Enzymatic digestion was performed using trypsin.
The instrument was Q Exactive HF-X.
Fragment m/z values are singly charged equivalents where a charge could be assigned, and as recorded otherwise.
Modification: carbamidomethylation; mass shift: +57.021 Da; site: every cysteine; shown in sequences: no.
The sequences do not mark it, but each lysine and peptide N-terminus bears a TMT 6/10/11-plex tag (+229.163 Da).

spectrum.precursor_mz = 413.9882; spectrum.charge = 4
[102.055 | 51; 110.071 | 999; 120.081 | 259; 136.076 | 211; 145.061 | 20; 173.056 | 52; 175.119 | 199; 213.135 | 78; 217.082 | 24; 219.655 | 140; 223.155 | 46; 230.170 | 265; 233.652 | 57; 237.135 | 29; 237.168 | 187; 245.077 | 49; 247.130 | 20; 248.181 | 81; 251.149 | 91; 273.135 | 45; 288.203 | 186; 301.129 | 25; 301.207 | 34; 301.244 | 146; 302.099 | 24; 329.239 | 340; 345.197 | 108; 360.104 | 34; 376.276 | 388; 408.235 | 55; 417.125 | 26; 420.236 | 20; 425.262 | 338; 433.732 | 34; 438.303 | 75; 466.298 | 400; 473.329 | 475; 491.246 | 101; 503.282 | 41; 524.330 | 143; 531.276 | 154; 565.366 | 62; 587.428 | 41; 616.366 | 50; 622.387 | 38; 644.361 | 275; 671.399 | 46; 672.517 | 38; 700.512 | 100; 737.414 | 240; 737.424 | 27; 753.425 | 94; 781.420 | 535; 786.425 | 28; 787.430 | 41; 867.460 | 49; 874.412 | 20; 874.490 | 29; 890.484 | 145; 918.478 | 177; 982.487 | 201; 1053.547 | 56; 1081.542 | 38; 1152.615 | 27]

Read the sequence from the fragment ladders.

The neutral mass calculated from the precursor m/z 413.9882 and charge 4+ is 1651.924 Da.

Beginning at a proton (1.007), read the b ions from the N-terminus:
b1 345.197: +344.190 = D with the terminal +229.16
b2 531.276: +186.079 = W
b3 644.361: +113.085 = L/I
b4 781.420: +137.059 = H
b5 918.478: +137.058 = H
b6 1081.542: +163.064 = Y
Remainder from the last b ion to MH+ minus water: 553.38 = a gap of unknown composition

Putting the steps together: DWLHHY<gap 553.38>. This is not a full sequence. Mass does not tell L from I, so L stands for either.

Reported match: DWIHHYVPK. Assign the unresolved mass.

553.38 Da is VPK[TMT6plex], whose residues add up to 553.379.
The peptide's calculated mass is 1651.924 Da.

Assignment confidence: secure, 99%
Marked peaks:
376.276	y1
473.329	y2
237.168	y2²⁺
345.197	b1
531.276	b2
644.361	b3
781.420	b4
918.478	b5
1081.542	b6
503.282	a2
616.366	a3
753.425	a4
890.484	a5
1053.547	a6
223.155	internal IH-CO
251.149	internal IH
273.135	internal HY-CO
301.129	internal HY
110.071	imm H
136.076	imm Y
230.170	whole tag